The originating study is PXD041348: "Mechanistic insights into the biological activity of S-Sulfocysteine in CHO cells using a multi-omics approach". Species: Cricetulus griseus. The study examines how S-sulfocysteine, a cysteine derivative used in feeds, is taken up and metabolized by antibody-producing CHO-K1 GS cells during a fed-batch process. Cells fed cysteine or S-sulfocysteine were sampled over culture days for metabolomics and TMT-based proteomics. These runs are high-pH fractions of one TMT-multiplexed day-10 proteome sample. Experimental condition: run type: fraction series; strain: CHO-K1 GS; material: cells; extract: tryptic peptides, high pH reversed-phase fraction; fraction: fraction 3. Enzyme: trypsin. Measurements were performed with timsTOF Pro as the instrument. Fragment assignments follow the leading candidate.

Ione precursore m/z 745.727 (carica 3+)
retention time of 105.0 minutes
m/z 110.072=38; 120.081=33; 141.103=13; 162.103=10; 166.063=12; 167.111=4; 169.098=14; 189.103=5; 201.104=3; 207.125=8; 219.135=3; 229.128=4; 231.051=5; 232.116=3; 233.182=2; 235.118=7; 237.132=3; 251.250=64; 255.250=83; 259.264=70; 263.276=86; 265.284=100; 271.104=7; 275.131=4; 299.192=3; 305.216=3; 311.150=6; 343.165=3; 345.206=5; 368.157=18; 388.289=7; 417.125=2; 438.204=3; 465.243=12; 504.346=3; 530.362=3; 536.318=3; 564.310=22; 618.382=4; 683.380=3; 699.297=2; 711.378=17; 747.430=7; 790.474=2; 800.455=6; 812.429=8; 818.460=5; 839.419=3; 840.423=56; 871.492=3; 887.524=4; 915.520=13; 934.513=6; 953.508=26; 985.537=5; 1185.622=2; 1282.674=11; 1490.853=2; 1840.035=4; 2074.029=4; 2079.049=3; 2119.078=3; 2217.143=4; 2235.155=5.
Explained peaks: 271.104: y2+ +HD | 368.157: y3+ +P | 800.455: y4+ +K[TMTpro] | 871.492: y5+ +A | 985.537: y6+ +N | 1185.622: y8+ +AE | 1282.674: y9+ +P | 465.243: b1+ +[TMTpro]-C[Carbamidomethyl] | 564.310: b2+ +V | 711.378: b3+ +F | 840.423: b4+ +E | 953.508: b5+ +L | 934.513: b11++ | 536.318: a2+ | 683.380: a3+ | 812.429: a4+ | 2235.155: precursor+ | 747.430: internal ENAK[TMTpro] | 915.520: internal PAENAK[TMTpro] | 110.072: H immonium | 120.081: F immonium | 305.216: intact tag
Assignment: [TMTpro]-C[Carbamidomethyl]VFELPAENAK[TMTpro]PHD
Confidence: 0.99
Close rivals: none in contention
Modified residues: a TMTpro tag on the N-terminus, carbamidomethylation on C1 and a TMTpro tag on K11 | Theoretical neutral mass: 2234.1651 Da | Intensity explained: 34% | Cleavages seen: 11 of 13 | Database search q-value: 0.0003 | Taxon: Cricetulus griseus | Measured neutral mass: 2234.159 Da | Termini: one end was not made by the enzyme | Order taken from the database: A7-E8, H13-D14